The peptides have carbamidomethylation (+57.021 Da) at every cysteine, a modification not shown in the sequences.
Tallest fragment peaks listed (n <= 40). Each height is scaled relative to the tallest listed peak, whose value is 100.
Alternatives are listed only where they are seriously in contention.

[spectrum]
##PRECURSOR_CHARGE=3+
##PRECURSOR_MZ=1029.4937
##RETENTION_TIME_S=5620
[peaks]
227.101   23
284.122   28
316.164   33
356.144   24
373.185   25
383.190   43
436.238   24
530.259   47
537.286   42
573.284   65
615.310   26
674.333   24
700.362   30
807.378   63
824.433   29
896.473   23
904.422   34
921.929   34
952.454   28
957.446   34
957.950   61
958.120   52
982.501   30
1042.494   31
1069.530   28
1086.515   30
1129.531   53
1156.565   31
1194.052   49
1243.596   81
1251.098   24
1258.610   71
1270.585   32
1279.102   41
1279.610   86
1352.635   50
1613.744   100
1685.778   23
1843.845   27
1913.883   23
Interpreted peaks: {"573.284": "y5", "674.333": "y6", "904.422": "y8", "1258.610": "y11", "1613.744": "y14", "807.378": "y14++", "921.929": "y17++", "1913.883": "y18", "957.446": "y18++", "1042.494": "y20++", "1129.531": "y22++", "1194.052": "y23++", "1279.102": "y25++", "1352.635": "y26++", "958.120": "y28+++", "383.190": "b4", "530.259": "b5", "700.362": "b7", "1270.585": "y25-NH3++", "227.101": "int. PE", "284.122": "int. DPA", "316.164": "int. PAF", "356.144": "int. PEE", "373.185": "int. PAFG", "615.310": "int. PAFGLE", "957.950": "y18++ isotope", "1279.610": "y25++ isotope"}
Top candidate: VDPAFGLESSGIAGTAPEEPEKTETPEAEK (90%)
Mass error: -0.7 ppm
Cleavages seen: 13 of 29
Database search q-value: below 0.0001
Species: Sparus aurata
Measured neutral mass: 3085.459 Da
Residues the ladder does not order: V1-D2, P3-A4, G6-L7, G11-I12, G14-A16, P17-E19, P20-K22, T23-E24, P26-K30

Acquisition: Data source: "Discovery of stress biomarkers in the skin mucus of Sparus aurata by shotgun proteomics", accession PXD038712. Organism of origin: Sparus aurata. Protease used: trypsin. Data were collected on Q Exactive.